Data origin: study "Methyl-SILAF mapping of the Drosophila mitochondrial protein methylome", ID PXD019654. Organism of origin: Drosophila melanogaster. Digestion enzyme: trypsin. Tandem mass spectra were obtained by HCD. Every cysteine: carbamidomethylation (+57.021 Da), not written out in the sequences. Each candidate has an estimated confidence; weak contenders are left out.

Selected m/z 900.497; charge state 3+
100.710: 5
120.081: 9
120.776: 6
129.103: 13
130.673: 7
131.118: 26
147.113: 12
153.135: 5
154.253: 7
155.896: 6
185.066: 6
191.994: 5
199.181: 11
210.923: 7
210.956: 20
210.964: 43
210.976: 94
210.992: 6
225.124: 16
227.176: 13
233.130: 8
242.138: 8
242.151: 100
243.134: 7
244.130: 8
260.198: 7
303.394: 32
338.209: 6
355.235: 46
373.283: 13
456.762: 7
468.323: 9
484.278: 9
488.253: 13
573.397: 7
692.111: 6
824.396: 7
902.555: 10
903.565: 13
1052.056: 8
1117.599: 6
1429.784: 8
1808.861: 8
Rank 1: LQLLEPFDKWNGQDLTDLTVLIK
Chance of being right: 90%
PTMs: none; Theoretical neutral mass: 2698.4582 Da; Backbone bonds with an ion: 10 of 22; Source protein: Aconitate hydratase, mitochondrial (mAcon1, Q9VIE8); Stretches of unproven order: L1-Q2, P6-W10, N11-L15, T16-L18, T19-V20
Explained peaks:
* 120.08 = Imm-F
* 129.10 = y1-H2O
* 147.11 = y1
* 225.12 = b2-NH3
* 242.15 = b2
* 260.20 = y2
* 338.21 = b3-NH3
* 355.24 = b3
* 373.28 = y3
* 468.32 = b4
* 484.28 = QLLE internal
* 488.25 = PFDK internal
* 573.40 = y5
* 902.56 = y8
* 1052.06 = y18²⁺
* 1429.78 = y13